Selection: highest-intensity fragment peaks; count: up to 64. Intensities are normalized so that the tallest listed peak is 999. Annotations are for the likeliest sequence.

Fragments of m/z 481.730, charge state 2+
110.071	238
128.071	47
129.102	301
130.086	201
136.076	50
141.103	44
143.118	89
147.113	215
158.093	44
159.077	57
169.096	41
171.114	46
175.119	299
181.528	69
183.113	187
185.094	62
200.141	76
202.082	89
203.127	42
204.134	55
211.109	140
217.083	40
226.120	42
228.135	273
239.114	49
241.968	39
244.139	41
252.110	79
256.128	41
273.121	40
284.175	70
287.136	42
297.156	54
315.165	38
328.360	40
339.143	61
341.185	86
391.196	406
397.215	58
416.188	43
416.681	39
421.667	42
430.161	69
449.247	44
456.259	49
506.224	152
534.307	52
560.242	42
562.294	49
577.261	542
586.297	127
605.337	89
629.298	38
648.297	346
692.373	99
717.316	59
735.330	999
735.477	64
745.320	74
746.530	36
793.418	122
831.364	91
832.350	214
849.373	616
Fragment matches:
ion	m/z
y7	735.330
y8	849.373
y5	577.261
y3	391.196
y6	648.297
y1	175.119
b2	228.135
y8-NH3	832.350
y4	506.224
b2-NH3	211.109
y8-H2O	831.364
internal NS	202.082
a2	200.141
y7-H2O	717.316
internal SA	159.077
b3-H2O	297.156
y1-NH3	158.093
y8-H2O^2	416.188
y2-NH3	287.136
internal SE	217.083
internal NSA	273.121
y8-NH3^2	416.681
b3	315.165
First choice: INSAADSER
Probability correct: 0.99
Elemental formula: C37H63N13O17; Calculated monoisotopic mass: 961.4465 Da; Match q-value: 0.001; Species: Drosophila melanogaster; Stretches of unproven order: S7-E8

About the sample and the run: This sample is of Drosophila melanogaster origin. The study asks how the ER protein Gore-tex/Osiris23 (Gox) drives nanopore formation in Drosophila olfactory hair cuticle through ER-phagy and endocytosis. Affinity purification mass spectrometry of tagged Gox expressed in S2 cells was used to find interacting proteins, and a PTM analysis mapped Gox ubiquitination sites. The sample: strain: Schneider 2 (S2) cells; material: cultured cells; medium: Sf-900II serum-free medium. Digestion enzyme: trypsin.